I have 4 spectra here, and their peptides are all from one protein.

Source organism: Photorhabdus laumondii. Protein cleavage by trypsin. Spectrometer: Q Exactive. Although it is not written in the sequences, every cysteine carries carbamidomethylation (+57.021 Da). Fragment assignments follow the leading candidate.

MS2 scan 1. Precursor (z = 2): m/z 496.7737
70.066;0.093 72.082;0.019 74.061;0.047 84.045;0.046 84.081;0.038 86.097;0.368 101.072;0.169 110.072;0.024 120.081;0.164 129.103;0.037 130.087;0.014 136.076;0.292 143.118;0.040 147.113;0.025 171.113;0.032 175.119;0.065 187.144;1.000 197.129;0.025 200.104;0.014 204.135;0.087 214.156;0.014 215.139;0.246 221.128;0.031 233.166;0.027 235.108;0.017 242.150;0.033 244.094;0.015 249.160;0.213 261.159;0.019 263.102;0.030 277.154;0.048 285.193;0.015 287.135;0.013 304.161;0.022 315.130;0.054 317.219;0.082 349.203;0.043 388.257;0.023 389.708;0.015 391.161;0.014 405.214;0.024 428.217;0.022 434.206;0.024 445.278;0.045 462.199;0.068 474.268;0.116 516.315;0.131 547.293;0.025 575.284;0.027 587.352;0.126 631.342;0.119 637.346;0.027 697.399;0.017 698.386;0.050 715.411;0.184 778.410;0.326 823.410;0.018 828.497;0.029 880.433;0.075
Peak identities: 147.113 [y_1]; 204.135 [y_2]; 317.219 [y_3]; 388.257 [y_4]; 445.278 [y_5]; 516.315 [y_6]; 631.342 [y_7]; 778.410 [y_8]; 389.708 [y_8++]; 215.139 [b_2]; 129.103 [y_1-H2O]; 130.087 [y_1-NH3]; 197.129 [b_2-H2O]; 74.061 [a_1]; 187.144 [a_2]; 143.118 [internal IG-CO]; 171.113 [internal IG]; 200.104 [internal AGA]; 233.166 [internal LF-CO]; 235.108 [internal FD-CO]; 242.150 [internal GAI]; 244.094 [internal DAG]; 261.159 [internal LF]; 263.102 [internal FD]; 315.130 [internal DAGA]; 391.161 [internal FDAG]; 84.081 [imm K-NH3]; 86.097 [imm L/I]; 120.081 [imm F]
Suggested sequence: TLFDAGAIGK, probability 99%

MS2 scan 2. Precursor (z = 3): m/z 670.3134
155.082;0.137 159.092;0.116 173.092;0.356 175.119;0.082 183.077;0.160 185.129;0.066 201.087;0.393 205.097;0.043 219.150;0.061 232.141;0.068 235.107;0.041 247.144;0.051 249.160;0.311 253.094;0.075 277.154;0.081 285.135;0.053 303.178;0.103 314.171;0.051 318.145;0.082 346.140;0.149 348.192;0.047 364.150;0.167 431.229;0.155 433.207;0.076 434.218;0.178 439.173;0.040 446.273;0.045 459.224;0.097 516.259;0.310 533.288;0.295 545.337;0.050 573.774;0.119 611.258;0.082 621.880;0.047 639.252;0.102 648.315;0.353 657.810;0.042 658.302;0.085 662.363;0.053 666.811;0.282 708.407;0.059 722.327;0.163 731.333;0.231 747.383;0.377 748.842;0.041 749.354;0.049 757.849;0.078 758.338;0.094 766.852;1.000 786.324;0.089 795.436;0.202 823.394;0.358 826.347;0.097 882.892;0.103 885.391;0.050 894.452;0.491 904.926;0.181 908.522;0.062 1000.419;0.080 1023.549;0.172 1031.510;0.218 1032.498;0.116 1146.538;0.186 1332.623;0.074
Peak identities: 175.119 [y_1]; 232.141 [y_2]; 303.178 [y_3]; 434.218 [y_4]; 533.288 [y_5]; 648.315 [y_6]; 747.383 [y_7]; 894.452 [y_8]; 1031.510 [y_9]; 516.259 [y_9++]; 1146.538 [y_10]; 573.774 [y_10++]; 1332.623 [y_11]; 666.811 [y_11++]; 731.333 [y_12++]; 766.852 [y_13++]; 823.394 [y_14++]; 904.926 [y_15++]; 201.087 [b_2]; 364.150 [b_3]; 657.810 [y_11-H2O++]; 658.302 [y_11-NH3++]; 722.327 [y_12-H2O++]; 757.849 [y_13-H2O++]; 758.338 [y_13-NH3++]; 183.077 [b_2-H2O]; 346.140 [b_3-H2O]; 459.224 [b_4-H2O]; 173.092 [a_2]; 185.129 [internal IA]; 219.150 [internal FV-CO]; 235.107 [internal AY]; 247.144 [internal FV]; 249.160 [internal YI-CO]; 253.094 [internal DH]; 277.154 [internal YI]; 285.135 [internal HF]; 314.171 [internal IAE]; 348.192 [internal AYI]; 439.173 [internal WDH]; 159.092 [imm W]; 1032.498 [y_9 isotope]
Suggested sequence: EAYIAEWDHFVDVMAGR, probability 99%

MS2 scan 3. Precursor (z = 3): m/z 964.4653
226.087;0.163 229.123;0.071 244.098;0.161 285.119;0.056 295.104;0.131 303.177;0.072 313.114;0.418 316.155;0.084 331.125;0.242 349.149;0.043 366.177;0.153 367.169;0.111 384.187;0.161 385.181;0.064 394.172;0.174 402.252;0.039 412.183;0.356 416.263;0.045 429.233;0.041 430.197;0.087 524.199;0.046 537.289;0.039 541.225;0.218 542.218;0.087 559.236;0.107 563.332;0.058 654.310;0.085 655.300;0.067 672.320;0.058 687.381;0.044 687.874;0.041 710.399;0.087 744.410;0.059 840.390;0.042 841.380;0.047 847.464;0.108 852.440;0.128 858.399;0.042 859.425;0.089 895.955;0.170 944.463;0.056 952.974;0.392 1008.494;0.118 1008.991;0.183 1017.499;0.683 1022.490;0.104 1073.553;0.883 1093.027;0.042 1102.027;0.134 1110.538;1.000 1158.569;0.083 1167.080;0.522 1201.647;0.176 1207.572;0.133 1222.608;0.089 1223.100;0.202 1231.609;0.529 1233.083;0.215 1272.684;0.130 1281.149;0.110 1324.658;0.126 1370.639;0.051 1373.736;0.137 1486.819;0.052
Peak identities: 303.177 [y_2]; 416.263 [y_3]; 563.332 [y_4]; 710.399 [y_5]; 847.464 [y_6]; 1073.553 [y_8]; 1201.647 [y_9]; 1272.684 [y_10]; 1373.736 [y_11]; 1486.819 [y_12]; 852.440 [y_14++]; 895.955 [y_15++]; 952.974 [y_16++]; 1017.499 [y_17++]; 1110.538 [y_18++]; 1167.080 [y_19++]; 1231.609 [y_20++]; 1281.149 [y_21++]; 1324.658 [y_22++]; 331.125 [b_3]; 430.197 [b_4]; 559.236 [b_5]; 672.320 [b_6]; 858.399 [b_7]; 944.463 [y_16-NH3++]; 1008.494 [y_17-H2O++]; 1008.991 [y_17-NH3++]; 1102.027 [y_18-NH3++]; 1158.569 [y_19-NH3++]; 1222.608 [y_20-H2O++]; 1223.100 [y_20-NH3++]; 313.114 [b_3-H2O]; 412.183 [b_4-H2O]; 541.225 [b_5-H2O]; 654.310 [b_6-H2O]; 655.300 [b_6-NH3]; 840.390 [b_7-H2O]; 841.380 [b_7-NH3]; 226.087 [internal EN-H2O]; 229.123 [internal VE]; 244.098 [internal EN]; 316.155 [internal SVE]; 429.233 [internal SVEL]
Suggested sequence: ENSVELWENSGCLTAKPEHFFLQR, probability 99%

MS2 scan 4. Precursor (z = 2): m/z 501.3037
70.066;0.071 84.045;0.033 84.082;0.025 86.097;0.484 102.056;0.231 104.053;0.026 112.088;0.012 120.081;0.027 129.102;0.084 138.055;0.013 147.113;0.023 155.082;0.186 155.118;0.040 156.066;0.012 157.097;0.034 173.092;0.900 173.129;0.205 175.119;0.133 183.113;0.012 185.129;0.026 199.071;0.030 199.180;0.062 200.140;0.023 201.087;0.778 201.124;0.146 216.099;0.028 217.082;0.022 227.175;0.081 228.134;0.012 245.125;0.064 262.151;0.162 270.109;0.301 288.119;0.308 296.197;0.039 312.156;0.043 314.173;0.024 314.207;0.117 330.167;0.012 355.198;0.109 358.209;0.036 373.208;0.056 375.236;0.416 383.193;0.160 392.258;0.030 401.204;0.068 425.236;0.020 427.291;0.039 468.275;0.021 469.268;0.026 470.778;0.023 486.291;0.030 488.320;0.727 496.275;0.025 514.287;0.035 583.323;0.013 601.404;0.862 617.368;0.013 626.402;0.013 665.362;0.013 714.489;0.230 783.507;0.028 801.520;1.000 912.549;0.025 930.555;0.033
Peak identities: 175.119 [y_1]; 262.151 [y_2]; 375.236 [y_3]; 488.320 [y_4]; 601.404 [y_5]; 714.489 [y_6]; 801.520 [y_7]; 930.555 [y_8]; 201.087 [b_2]; 288.119 [b_3]; 401.204 [b_4]; 514.287 [b_5]; 245.125 [y_2-NH3]; 358.209 [y_3-NH3]; 783.507 [y_7-H2O]; 392.258 [y_7-H2O++]; 912.549 [y_8-H2O]; 270.109 [b_3-H2O]; 383.193 [b_4-H2O]; 496.275 [b_5-H2O]; 173.092 [a_2]; 373.208 [a_4]; 486.291 [a_5]; 173.129 [internal SL-CO]; 183.113 [internal SL-H2O]; 199.071 [internal ES-H2O]; 199.180 [internal LL-CO]; 201.124 [internal SL]; 217.082 [internal ES]; 227.175 [internal LL]; 296.197 [internal SLL-H2O]; 312.156 [internal ESL-H2O]; 314.207 [internal SLL]; 330.167 [internal ESL]; 427.291 [internal SLLI]; 84.045 [imm E-H2O]; 86.097 [imm L/I]; 102.056 [imm E]; 112.088 [imm R-NH3]
Suggested sequence: AESLLIISR, probability 99%

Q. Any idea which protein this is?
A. Inositol 2-dehydrogenase (iolG, A0A6L9JH77).

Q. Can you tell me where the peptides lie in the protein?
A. TLFDAGAIGK (132-141), AESLLIISR (142-150), ENSVELWENSGCLTAKPEHFFLQR (254-277), EAYIAEWDHFVDVMAGR (280-296).

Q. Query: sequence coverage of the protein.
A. 60 of 328 residues; coverage 18%.